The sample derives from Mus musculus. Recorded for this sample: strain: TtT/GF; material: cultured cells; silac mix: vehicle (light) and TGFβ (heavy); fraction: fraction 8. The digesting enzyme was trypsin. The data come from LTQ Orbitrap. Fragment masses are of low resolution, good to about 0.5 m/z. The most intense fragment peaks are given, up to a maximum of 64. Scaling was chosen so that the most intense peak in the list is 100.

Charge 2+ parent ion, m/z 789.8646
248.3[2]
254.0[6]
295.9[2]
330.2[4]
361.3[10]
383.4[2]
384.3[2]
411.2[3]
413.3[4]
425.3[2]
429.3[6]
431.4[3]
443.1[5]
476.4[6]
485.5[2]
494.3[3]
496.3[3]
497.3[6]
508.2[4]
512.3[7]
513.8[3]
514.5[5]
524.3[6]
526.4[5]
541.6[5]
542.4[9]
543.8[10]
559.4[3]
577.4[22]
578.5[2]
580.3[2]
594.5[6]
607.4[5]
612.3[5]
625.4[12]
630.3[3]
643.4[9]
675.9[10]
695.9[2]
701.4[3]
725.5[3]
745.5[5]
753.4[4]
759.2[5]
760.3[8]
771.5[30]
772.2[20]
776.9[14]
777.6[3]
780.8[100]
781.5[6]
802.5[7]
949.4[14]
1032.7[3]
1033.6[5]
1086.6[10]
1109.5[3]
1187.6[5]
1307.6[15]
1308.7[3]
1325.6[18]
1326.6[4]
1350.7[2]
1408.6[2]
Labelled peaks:
- y6, 701.4
- y7, 802.5
- y8, 949.4
- y9, 1086.6
- y9(2+), 543.8
- y10, 1187.6
- y10(2+), 594.5
- y11, 1350.7
- y11(2+), 675.9
- y12(2+), 725.5
- b5, 630.3
- b6, 777.6
- b9, 1109.5
- b11, 1325.6
- y5-NH3, 524.3
- b5-H2O, 612.3
- b6-H2O, 759.2
- b11-H2O, 1307.6
- b12-H2O, 1408.6
- precursor-H2O(2+), 780.8
- b11-H2O M+1, 1308.7
- b11 M+1, 1326.6
Plausible peptides: {"EVYTHFTC(cam)ATDTK(+6)": "secure"}
PTMs: carbamidomethylation on C8 and a heavy SILAC label on K13
Chemical formula: C62[13C]6H101N17O24S
Calculated mass: 1577.7127 Da
Cleavages seen: 9 of 12
Precursor neutral mass: 1577.715 Da
Residues the ladder does not order: C8-A9, T10-D11, T12-K13